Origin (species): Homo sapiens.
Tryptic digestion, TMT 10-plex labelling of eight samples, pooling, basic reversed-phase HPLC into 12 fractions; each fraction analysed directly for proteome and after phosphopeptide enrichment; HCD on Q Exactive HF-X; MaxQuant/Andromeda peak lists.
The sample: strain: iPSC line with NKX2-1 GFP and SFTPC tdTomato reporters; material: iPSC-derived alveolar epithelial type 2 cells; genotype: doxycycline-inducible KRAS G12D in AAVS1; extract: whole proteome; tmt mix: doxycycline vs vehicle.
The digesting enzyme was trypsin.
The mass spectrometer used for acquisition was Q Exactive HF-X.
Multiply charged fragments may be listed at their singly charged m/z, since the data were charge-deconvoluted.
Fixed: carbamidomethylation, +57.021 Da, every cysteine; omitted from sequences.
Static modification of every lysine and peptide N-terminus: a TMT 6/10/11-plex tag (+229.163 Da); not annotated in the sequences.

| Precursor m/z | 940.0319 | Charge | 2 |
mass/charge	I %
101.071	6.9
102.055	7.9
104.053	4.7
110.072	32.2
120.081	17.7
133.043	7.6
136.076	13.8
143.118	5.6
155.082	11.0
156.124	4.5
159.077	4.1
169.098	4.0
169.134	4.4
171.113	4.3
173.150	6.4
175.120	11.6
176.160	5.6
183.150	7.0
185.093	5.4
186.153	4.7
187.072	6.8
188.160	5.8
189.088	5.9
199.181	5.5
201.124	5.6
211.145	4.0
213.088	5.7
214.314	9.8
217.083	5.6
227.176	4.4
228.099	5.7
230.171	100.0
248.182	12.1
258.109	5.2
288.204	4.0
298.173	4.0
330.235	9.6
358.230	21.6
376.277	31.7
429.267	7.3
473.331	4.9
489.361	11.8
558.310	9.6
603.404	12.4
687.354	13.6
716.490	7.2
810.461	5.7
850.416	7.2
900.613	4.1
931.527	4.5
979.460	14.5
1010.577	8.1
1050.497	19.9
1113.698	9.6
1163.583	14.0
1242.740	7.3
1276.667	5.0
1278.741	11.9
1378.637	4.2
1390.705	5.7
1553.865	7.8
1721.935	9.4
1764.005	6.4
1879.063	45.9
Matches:
1. QAQ[+0.9840]EYEALLNIK - 0.99
Mods: deamidation on Q3; Elemental formula: C79[13C]8H141N17[15N]2O26; Calculated monoisotopic mass: 1878.0504 Da; Mass error: -0.6 ppm; Share of listed intensity explained: 55%; Bonds covered: 11 of 11; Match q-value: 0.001; Source protein: Keratin, type I cytoskeletal 18 (KRT18, P05783); Protein positions: 359-370; Order not fixed by the main ion series: none
Fragment annotation: 101.071 immonium Q | 102.055 immonium E | 136.076 immonium Y | 230.171 cleaved tag | 330.235 a1 | 358.230 b1 | 376.277 y1 | 429.267 b2 | 489.361 y2 | 558.310 b3 | 603.404 y3 | 687.354 b4 | 716.490 y4 | 850.416 b5 | 900.613 y6 | 931.527 p-NH3²⁺ | 979.460 b6 | 1050.497 b7 | 1163.583 b8 | 1276.667 b9 | 1390.705 b10 | 1879.063 p